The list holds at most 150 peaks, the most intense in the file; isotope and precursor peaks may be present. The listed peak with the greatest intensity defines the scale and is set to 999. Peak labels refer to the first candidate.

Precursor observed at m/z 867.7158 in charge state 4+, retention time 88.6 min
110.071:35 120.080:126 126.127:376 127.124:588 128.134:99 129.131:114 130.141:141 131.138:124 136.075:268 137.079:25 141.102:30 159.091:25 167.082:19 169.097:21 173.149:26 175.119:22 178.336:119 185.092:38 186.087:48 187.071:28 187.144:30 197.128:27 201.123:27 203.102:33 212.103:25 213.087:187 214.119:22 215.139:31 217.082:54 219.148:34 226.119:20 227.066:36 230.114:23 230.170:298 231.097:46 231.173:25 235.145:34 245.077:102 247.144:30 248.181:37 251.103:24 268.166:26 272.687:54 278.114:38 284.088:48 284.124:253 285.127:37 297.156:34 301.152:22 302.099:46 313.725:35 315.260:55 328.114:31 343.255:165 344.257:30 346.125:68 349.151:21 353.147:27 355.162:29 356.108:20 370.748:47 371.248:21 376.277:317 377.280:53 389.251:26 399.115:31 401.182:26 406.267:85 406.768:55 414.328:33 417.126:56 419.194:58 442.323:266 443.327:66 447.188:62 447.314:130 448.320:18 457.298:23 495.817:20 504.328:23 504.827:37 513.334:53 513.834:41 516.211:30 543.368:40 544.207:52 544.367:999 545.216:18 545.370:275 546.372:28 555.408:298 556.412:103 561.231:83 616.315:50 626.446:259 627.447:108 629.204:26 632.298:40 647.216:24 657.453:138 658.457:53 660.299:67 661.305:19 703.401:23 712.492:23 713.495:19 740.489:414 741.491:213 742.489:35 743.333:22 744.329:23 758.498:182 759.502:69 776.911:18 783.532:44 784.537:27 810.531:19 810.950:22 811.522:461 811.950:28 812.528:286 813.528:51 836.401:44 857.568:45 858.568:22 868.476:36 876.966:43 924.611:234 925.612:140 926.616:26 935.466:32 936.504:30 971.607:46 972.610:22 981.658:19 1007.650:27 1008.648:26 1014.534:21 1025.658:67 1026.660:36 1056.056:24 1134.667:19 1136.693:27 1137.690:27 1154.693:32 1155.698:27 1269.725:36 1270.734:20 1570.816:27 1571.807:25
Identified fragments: 544.367 y(3) | 127.124 tag reporter | 811.522 b(6) | 740.489 b(5) | 126.127 tag reporter | 376.277 y(1) | 230.170 whole tag | 555.408 b(3) | 812.528 b(6) isotope | 545.370 y(3) isotope | 136.075 immonium Y | 442.323 b(2) | 626.446 b(4) | 284.124 internal APD | 924.611 b(7) | 741.491 b(5) isotope | 213.087 internal PD | 758.498 y(5) | 343.255 b(1) | 130.141 tag reporter | 925.612 b(7) isotope | 657.453 y(4) | 447.314 y(2) | 120.080 immonium F | 131.138 tag reporter | 129.131 tag reporter | 627.447 b(4) isotope | 556.412 b(3) isotope | 245.077 internal ED | 128.134 tag reporter | 561.231 internal PDAYN | 759.502 y(5) isotope | 346.125 internal TED | 1025.658 b(8) | 660.299 internal PDAYNV | 443.327 b(2) isotope | 447.188 internal PDAY | 417.126 internal DEGD | 315.260 a(1) | 217.082 internal ED-CO | 272.687 y(3)²⁺ | 377.280 y(1) isotope | 658.457 y(4) isotope | 813.528 b(6) 2nd isotope | 186.087 internal AN | 284.088 internal DEG-H2O | 370.748 y(5)-H2O²⁺ | 971.607 y(7) | 231.097 internal TE | 302.099 internal DEG | 857.568 y(6) | 783.532 a(6) | 278.114 internal YN | 185.092 internal PD-CO | 285.127 internal APD isotope | 1269.725 b(10) | 227.066 internal ED-H2O | 1026.660 b(8) isotope | 742.489 b(5) 2nd isotope | 219.148 internal VF-CO | 414.328 a(2) | 203.102 internal TE-CO | 1154.693 b(9) | 215.139 internal LT | 328.114 internal TED-H2O | 187.144 internal LT-CO | 344.257 b(1) isotope | 247.144 internal VF | 141.102 internal AP-CO | 355.162 internal APDA | 187.071 internal EG | 546.372 y(3) 2nd isotope | 1007.650 b(8)-H2O | 784.537 a(6) isotope | 1137.690 b(9)-H2O isotope | 1570.816 b(13) | 197.128 internal LT-H2O | 1155.698 b(9) isotope | 1136.693 b(9)-H2O | 201.123 internal VT | 1008.648 b(8)-H2O isotope | 926.616 b(7) 2nd isotope | 1571.807 b(13) isotope | 137.079 immonium Y isotope | 231.173 whole tag isotope | 712.492 a(5) | 972.610 y(7) isotope | 858.568 y(6) isotope | 214.119 internal NV | 169.097 internal AP | 371.248 y(5)-H2O²⁺ isotope | 349.151 internal AYN | 1270.734 b(10) isotope | 661.305 internal PDAYNV isotope | 713.495 a(5) isotope | 1134.667 y(8) | 448.320 y(2) isotope
Potential peptides: {"(tmt)-LVIANALTEDEGDYVFAPDAYNVTLPAK(tmt)": 0.99}
Calculated monoisotopic mass: 3466.8277 Da; Mass error: +1.8 ppm; Cleavages seen: 19 of 27; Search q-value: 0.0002; Taxon: Homo sapiens; Order not shown by the fragments: E11-D13, Y14-A20

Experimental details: Species of origin: Homo sapiens. Recorded for this sample: material: lower extremity artery. The protease here was trypsin. MS2 spectra: HCD, acquired on TripleTOF 5600.